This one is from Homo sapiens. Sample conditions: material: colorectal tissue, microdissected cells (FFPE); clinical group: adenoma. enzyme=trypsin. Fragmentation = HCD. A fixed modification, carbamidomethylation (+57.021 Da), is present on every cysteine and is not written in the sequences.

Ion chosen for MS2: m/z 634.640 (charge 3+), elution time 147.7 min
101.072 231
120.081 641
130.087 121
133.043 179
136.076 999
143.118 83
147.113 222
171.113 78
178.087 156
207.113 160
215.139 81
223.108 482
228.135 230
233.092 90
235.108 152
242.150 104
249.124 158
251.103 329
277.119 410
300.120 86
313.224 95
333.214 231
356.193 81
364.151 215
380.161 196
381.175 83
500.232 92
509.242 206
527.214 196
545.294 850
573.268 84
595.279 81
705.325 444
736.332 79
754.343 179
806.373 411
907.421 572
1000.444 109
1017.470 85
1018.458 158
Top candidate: YSFEIGGLQTTCPDSVK
Assignment confidence: very strong
Also possible: none
PTMs: only the fixed ones
Chemical formula: C83H128N20O29S
Matched intensity: 92%
Cleavages seen: 9 of 16
Source protein: Alpha-N-acetylgalactosaminide alpha-2,6-sialyltransferase 1 (ST6GALNAC1, Q9NSC7)
Stretches of unproven order: Y1-S2, F3-E4, I5-G7, L8-Q9, P13-D14, S15-V16
Peak assignments: 136.076 -> Imm-Y | 545.294 -> y5+ | 120.081 -> Imm-F | 907.421 -> y8+ | 223.108 -> a2+ | 705.325 -> y6+ | 806.373 -> y7+ | 277.119 -> int. FE | 251.103 -> b2+ | 101.072 -> Imm-Q | 333.214 -> y3+ | 228.135 -> int. IGG | 147.113 -> y1+ | 364.151 -> int. SFE | 509.242 -> y9-H2O++ | 527.214 -> b4+ | 380.161 -> b3-H2O+ | 754.343 -> b7+ | 133.043 -> Imm-C(cam) | 207.113 -> int. SF-CO | 249.124 -> int. FE-CO | 1018.458 -> y9-NH3+ | 235.108 -> int. SF | 130.087 -> y1-NH3+ | 242.150 -> int. LQ | 233.092 -> b2-H2O+ | 300.120 -> int. PDS | 1017.470 -> y9-H2O+ | 143.118 -> int. IG-CO | 356.193 -> int. GGLQ | 736.332 -> b7-H2O+ | 171.113 -> int. IG